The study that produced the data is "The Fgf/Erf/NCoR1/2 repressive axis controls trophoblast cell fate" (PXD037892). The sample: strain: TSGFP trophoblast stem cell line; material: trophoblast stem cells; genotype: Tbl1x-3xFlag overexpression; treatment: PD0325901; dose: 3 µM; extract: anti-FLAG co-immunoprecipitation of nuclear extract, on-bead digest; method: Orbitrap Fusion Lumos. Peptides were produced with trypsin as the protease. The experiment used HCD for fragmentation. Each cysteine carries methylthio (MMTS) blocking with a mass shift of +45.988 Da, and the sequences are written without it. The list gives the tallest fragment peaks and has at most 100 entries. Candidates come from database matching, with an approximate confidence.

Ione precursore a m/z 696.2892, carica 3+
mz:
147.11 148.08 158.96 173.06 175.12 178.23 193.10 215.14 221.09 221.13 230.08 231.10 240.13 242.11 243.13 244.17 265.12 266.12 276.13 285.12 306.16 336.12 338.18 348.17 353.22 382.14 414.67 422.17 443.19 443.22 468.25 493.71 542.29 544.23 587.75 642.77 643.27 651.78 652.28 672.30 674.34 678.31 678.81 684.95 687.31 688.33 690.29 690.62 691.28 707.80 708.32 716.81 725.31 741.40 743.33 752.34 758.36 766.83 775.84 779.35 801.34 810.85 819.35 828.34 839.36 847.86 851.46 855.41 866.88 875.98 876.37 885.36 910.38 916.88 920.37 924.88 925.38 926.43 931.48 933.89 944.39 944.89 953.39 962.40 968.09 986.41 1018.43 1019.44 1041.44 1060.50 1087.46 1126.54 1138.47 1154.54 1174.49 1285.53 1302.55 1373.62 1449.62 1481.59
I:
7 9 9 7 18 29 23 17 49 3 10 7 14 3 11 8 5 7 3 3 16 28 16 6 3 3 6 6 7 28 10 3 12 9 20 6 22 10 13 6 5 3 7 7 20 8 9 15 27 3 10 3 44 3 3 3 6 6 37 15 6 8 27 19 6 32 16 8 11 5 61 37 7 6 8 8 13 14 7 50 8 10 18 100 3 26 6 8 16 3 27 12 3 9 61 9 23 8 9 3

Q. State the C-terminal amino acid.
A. Arginine, written R.

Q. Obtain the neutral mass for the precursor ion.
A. The m/z less the proton mass (1.00728), all multiplied by 3, is 2085.846 Da.

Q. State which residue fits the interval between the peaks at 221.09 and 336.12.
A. The observed gap, 115.03, agrees with the residue mass of aspartate (D), 115.03.

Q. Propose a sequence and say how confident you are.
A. YGDGGSTFQSTTGHCVHMR - 0.99

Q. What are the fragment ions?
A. 173.06: GD internal, 175.12: y1, 193.10: a2, 221.09: b2, 230.08: GDG internal, 276.13: FQ internal, 306.16: y2, 336.12: b3, 414.67: y6^2, 443.19: y7^2, 443.22: y3, 493.71: y8^2, 542.29: y4, 544.23: y9^2, 587.75: y10^2, 642.77: y11-18^2, 643.27: y11-17^2, 651.78: y11^2, 652.28: y11^2 M+1, 690.29: precursor-18^3, 690.62: precursor-17^3, 691.28: y5, 725.31: y12^2, 766.83: y13-18^2, 775.84: y13^2, 810.85: y14-17^2, 819.35: y14^2, 828.34: y6, 839.36: y15-17^2, 847.86: y15^2, 876.37: y16^2, 885.36: y7, 924.88: y17-18^2, 925.38: y17-17^2, 933.89: y17^2, 953.39: y18-18^2, 962.40: y18^2, 986.41: y8, 1087.46: y9, 1174.49: y10, 1285.53: y11-17, 1302.55: y11, 1449.62: y12

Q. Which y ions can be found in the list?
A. y1, y2, y3, y4, y5, y6, y7, y8, y9, y10, y11, y12, y13, y14, y15, y16, y17 and y18.

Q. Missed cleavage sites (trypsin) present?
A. Zero.